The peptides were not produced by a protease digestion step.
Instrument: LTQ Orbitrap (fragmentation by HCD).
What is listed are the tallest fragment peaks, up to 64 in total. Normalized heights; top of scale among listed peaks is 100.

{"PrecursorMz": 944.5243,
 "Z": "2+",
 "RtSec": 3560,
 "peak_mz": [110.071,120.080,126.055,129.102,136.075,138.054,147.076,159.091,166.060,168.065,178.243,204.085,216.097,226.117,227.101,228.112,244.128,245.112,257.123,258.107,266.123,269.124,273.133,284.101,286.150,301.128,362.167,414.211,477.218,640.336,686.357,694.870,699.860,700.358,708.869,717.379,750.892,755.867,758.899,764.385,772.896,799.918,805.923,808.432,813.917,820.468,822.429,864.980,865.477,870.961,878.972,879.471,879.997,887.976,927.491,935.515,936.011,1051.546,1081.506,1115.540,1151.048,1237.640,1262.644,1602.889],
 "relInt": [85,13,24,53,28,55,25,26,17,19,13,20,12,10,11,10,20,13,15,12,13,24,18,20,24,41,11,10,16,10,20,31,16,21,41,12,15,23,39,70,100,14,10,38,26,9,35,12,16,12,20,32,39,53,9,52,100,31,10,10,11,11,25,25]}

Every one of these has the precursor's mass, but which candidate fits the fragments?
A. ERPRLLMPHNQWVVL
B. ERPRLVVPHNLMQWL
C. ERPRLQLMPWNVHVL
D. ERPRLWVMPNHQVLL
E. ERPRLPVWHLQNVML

Which one? D, ERPRLWVMPNHQVLL. Matched b and y ions by option: 4 for A, 4 for B, 4 for C, 9 for D and 4 for E.

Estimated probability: 99%
Interpreted peaks: {"p-NH3^2+": 936.011, "b12^2+": 772.896, "H immonium": 110.071, "b12-NH3^2+": 764.385, "p-H2O^2+": 935.515, "b11^2+": 708.869, "y14^2+": 879.997, "b13^2+": 822.429, "b14^2+ iso1": 879.471, "b8-NH3": 1051.546, "b13-NH3^2+": 813.917, "W immonium": 159.091, "y13": 1602.889, "b10-NH3": 1262.644, "b2-NH3": 269.124, "b2": 286.150, "b11-NH3^2+": 700.358, "b14^2+": 878.972, "b11-H2O^2+": 699.860, "int PNHQ": 477.218, "int HQ": 266.123, "b10^2+": 640.336, "y7": 820.468}